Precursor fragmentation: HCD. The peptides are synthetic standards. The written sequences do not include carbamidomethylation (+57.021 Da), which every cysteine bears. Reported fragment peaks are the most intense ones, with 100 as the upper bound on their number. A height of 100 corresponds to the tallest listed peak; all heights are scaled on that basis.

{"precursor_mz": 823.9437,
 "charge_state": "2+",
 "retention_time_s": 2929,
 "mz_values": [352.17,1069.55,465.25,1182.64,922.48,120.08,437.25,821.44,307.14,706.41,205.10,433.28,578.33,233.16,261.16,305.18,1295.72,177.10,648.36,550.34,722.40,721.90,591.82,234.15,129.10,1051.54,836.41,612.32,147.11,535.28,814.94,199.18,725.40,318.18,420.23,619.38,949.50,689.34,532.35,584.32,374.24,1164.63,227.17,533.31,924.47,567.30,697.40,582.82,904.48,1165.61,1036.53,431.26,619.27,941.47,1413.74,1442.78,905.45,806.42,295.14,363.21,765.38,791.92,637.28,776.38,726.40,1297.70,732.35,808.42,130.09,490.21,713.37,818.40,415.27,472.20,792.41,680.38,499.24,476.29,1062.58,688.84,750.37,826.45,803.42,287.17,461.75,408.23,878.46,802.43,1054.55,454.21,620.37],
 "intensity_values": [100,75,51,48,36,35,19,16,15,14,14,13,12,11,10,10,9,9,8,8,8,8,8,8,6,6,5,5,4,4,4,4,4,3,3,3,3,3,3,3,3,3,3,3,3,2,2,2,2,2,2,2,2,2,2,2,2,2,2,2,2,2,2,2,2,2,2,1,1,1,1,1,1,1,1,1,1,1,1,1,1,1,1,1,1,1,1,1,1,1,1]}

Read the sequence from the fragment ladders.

Taking the precursor at m/z 823.9437 with its charge of 2+, we get a neutral mass of 1645.873 Da.

Starting from water plus a proton (19.018), the y series reads from the C-terminus:
y1 147.11: +128.09 = K
y2 234.15: +87.04 = S
y3 305.18: +71.03 = A
y4 433.28: +128.10 = K
y5 532.35: +99.07 = V
y6 619.38: +87.03 = S
y7 706.41: +87.03 = S
y8 821.44: +115.03 = D
y9 922.48: +101.04 = T
y10 1069.55: +147.07 = F
y11 1182.64: +113.09 = L/I
y12 1295.72: +113.08 = L/I
y13 1442.78: +147.06 = F
How far from the last y ion to MH+? 204.10 = a gap that fits F + G (order open)

The b series is read from the N-terminus and starts from a proton (1.007):
b2 205.10: +204.09 = a gap that fits F + G (order open)
b3 352.17: +147.07 = F
b4 465.25: +113.08 = L/I
b5 578.33: +113.08 = L/I
b6 725.40: +147.07 = F
b7 826.45: +101.05 = T
b 1413.74: +587.29 = a gap, left open
MH+ minus water minus the last b ion: 215.13 = a gap that fits K + S (order open)

Combined: (204.09 Da)FLLFTDSSVKASK. These steps give only the mass of each gap. Read L as L or I.

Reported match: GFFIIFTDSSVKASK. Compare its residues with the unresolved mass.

204.09 = GF (calculated 204.090)
The peptide's calculated mass is 1645.872 Da.

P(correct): 0.99
Peak labels: 120.08 = immonium F | 129.10 = y1-18 | 130.09 = y1-17 | 147.11 = y1 | 177.10 = a2 | 199.18 = internal II-28 | 205.10 = b2 | 227.17 = internal II | 233.16 = internal FI-28 | 234.15 = y2 | 261.16 = internal FI | 287.17 = y3-18 | 295.14 = internal FF | 305.18 = y3 | 352.17 = b3 | 374.24 = internal FII | 408.23 = internal FFI | 415.27 = y4-18 | 433.28 = y4 | 437.25 = a4 | 461.75 = y9(2+) | 465.25 = b4 | 532.35 = y5 | 535.28 = y10(2+) | 550.34 = a5 | 578.33 = b5 | 582.82 = y11-18(2+) | 591.82 = y11(2+) | 619.38 = y6 | 648.36 = y12(2+) | 697.40 = a6 | 706.41 = y7 | 721.90 = y13(2+) | 722.40 = y13(2+) isotope | 725.40 = b6 | 803.42 = y8-18 | 814.94 = precursor-18(2+) | 821.44 = y8 | 826.45 = b7 | 904.48 = y9-18 | 905.45 = y9-17 | 922.48 = y9 | 1051.54 = y10-18 | 1069.55 = y10 | 1164.63 = y11-18 | 1165.61 = y11-17 | 1182.64 = y11 | 1295.72 = y12 | 1413.74 = b13 | 1442.78 = y13